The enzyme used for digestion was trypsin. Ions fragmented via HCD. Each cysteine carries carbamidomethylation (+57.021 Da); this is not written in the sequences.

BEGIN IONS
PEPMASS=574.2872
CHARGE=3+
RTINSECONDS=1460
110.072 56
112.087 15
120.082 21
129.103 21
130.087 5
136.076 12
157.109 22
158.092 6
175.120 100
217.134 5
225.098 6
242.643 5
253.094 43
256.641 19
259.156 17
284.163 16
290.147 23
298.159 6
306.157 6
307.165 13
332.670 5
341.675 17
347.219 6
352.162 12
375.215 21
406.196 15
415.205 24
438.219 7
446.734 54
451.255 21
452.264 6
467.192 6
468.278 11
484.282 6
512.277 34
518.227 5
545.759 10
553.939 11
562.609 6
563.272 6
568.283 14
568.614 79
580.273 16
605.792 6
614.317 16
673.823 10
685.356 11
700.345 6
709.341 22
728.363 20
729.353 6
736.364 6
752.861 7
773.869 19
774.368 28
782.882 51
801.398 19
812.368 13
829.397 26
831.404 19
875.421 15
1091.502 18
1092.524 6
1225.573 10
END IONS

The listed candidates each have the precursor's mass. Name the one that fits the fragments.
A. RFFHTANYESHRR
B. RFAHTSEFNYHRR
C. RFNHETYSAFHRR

Option B, RFAHTSEFNYHRR. Looking at matched b and y ions, we get 5 for A, 14 for B and 6 for C.

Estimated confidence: firm
Marked peaks:
y1	175.120
p-NH3 3+	568.614
immonium H	110.072
y6 2+	446.734
y12 2+	782.882
b4	512.277
y12-NH3 2+	774.368
b7	829.397
b7 2+	415.205
y1-H2O	157.109
y11 2+	709.341
immonium F	120.082
b3	375.215
y3-NH3	451.255
y5-NH3	728.363
b12 2+	773.869
a7	801.398
b4 2+	256.641
y8-NH3	1091.502
b6-H2O 2+	341.675
y4-NH3	614.317
b7-H2O 2+	406.196
y6-NH3	875.421
immonium R-NH3	112.087
p-H2O 3+	568.283
b7-NH3	812.368
b5 2+	307.165
immonium Y	136.076
y3	468.278
y10 2+	673.823
b9 2+	545.759
y6-NH3 2+	438.219
y1-NH3	158.092
a3	347.219
a4	484.282
b5-H2O 2+	298.159